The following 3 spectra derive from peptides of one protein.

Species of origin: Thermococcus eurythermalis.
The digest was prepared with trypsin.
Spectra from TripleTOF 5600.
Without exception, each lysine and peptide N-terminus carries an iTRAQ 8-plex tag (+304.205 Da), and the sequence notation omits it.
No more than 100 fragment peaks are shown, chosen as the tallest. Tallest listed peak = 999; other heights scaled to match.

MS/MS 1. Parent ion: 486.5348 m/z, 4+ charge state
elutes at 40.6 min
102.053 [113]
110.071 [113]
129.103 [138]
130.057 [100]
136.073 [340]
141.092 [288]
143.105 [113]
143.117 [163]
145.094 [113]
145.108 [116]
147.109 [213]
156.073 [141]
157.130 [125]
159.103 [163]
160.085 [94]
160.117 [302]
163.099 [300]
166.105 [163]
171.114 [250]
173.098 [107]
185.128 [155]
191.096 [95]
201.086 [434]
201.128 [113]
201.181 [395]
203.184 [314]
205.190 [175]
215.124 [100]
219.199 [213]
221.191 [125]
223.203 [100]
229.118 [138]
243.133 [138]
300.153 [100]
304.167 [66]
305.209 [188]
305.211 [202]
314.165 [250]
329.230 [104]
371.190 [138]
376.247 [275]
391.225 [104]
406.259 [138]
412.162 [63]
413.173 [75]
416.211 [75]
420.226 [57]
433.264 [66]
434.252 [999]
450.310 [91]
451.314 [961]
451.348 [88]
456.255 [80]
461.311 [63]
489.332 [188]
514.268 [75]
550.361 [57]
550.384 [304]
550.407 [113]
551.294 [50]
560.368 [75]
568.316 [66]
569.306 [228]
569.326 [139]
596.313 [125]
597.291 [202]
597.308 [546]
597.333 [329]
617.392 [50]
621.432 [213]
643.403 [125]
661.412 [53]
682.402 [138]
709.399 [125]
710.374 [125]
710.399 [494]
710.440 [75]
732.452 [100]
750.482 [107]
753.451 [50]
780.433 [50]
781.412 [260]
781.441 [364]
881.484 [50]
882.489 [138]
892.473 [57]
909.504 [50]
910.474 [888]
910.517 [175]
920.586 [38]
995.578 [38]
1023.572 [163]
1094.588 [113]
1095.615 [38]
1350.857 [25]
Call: EYLAEIAVEAVK
Confidence in the match: 99%
Explained peaks: Y immonium = 136.07, AVE internal = 300.15, intact tag = 305.21, AVEA internal = 371.19, a1 = 406.26, b1 = 434.25, y1 = 451.31, y2 = 550.38, a2 = 569.33, b2 = 597.31, y3 = 621.43, a3 = 682.40, b3 = 710.40, y4-H2O = 732.45, b4 = 781.44, a5 = 882.49, b5-H2O = 892.47, b5 = 910.47, y6 = 920.59, b6 = 1023.57, b7 = 1094.59

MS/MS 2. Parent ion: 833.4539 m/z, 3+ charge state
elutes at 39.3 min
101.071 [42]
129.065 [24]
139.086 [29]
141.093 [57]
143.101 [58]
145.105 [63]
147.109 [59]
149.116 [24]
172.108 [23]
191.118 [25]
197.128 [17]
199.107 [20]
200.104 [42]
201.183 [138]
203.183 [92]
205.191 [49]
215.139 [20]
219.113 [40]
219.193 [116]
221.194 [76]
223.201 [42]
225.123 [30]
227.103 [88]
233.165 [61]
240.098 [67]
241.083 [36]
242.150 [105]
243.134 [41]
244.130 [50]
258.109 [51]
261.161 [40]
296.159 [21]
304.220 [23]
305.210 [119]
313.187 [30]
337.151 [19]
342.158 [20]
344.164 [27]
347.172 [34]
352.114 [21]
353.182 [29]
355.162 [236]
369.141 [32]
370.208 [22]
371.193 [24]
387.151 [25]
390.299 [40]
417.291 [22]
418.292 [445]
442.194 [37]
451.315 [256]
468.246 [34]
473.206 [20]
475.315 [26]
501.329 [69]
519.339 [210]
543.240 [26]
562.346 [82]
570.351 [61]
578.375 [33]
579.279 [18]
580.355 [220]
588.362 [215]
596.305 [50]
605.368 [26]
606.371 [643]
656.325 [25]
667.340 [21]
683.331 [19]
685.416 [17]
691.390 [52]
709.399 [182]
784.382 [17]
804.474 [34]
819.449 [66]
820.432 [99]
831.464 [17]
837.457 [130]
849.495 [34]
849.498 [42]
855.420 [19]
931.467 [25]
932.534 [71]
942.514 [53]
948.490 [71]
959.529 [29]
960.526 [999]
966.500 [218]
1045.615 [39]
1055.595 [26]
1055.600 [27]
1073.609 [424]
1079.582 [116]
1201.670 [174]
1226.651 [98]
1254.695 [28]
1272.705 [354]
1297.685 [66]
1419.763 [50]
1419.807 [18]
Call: ITSPEQLQAFLEQEEK
Confidence in the match: 99%
Explained peaks: Q immonium = 101.07, QA-CO internal = 172.11, AF-CO internal = 191.12, PE-CO internal = 199.11, QA internal = 200.10, LE-CO internal = 215.14, AF internal = 219.11, LE-H2O internal = 225.12, PE internal = 227.10, FL-CO internal = 233.17, EQ-H2O internal = 240.10, QL internal = 242.15, LE internal = 243.13, EQ internal = 258.11, FL internal = 261.16, intact tag = 305.21, LQA internal = 313.19, PEQ-H2O internal = 337.15, QAF internal = 347.17, EQL-H2O internal = 353.18, PEQ internal = 355.16, EQE-H2O internal = 369.14, QLQ internal = 370.21, EQL internal = 371.19, EQE internal = 387.15, a1 = 390.30, b1 = 418.29, SPEQ internal = 442.19, y1 = 451.32, PEQL internal = 468.25, b2-H2O = 501.33, b2 = 519.34, y2-H2O = 562.35, a3 = 578.38, y2 = 580.36, b3-H2O = 588.36, b3 = 606.37, PEQLQA internal = 667.34, b4-H2O = 685.42, y3-H2O = 691.39, y3 = 709.40, y4-H2O = 819.45, y4-NH3 = 820.43, y4 = 837.46, a6 = 932.53, b6-H2O = 942.51, y5-H2O = 948.49, b6 = 960.53, y5 = 966.50, a7 = 1045.62, b7-H2O = 1055.60, b7 = 1073.61, y6 = 1079.58, b8 = 1201.67, y7 = 1226.65, b9-H2O = 1254.70, b9 = 1272.71, y8 = 1297.69, b10 = 1419.76

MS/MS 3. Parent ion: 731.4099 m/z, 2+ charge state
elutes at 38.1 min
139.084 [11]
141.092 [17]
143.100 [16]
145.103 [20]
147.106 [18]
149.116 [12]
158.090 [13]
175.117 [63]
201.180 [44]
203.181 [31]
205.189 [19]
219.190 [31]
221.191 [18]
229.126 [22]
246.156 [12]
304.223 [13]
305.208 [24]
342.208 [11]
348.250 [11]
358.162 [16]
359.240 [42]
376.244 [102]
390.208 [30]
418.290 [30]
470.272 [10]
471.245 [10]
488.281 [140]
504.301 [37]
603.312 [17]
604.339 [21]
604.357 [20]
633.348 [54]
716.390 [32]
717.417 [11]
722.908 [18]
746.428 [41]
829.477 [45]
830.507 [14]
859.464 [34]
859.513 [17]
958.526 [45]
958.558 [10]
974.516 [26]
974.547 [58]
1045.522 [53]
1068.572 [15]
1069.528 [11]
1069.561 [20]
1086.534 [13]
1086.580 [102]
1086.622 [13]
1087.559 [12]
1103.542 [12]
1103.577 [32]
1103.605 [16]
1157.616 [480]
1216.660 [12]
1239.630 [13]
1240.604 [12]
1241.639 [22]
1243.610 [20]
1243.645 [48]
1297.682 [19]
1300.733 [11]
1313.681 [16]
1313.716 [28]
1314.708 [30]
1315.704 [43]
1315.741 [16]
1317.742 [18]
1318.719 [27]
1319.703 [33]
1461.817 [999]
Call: AQEILDEIAR
Confidence in the match: 99%
Explained peaks: y1-NH3 = 158.09, y1 = 175.12, y2-NH3 = 229.13, y2 = 246.16, y3-NH3 = 342.21, a1 = 348.25, LDE internal = 358.16, y3 = 359.24, b1 = 376.24, y4-H2O = 470.27, y8-NH3++ = 471.25, y4 = 488.28, b2 = 504.30, y5 = 603.31, b3 = 633.35, y6 = 716.39, parent-NH3++ = 722.91, b4 = 746.43, y7 = 829.48, b5 = 859.51, y8 = 958.53, b6 = 974.55, y9-H2O = 1068.57, y9-NH3 = 1069.56, y9 = 1086.58, b7 = 1103.58, b8 = 1216.66, parent = 1461.82

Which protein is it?
Thermosome subunit (TEU_00840, A0A097QRA9).

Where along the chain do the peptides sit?
AQEILDEIAR (135-144), EYLAEIAVEAVK (172-183), ITSPEQLQAFLEQEEK (259-274).

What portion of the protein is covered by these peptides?
They account for 38 of the protein's 546 residues (7%).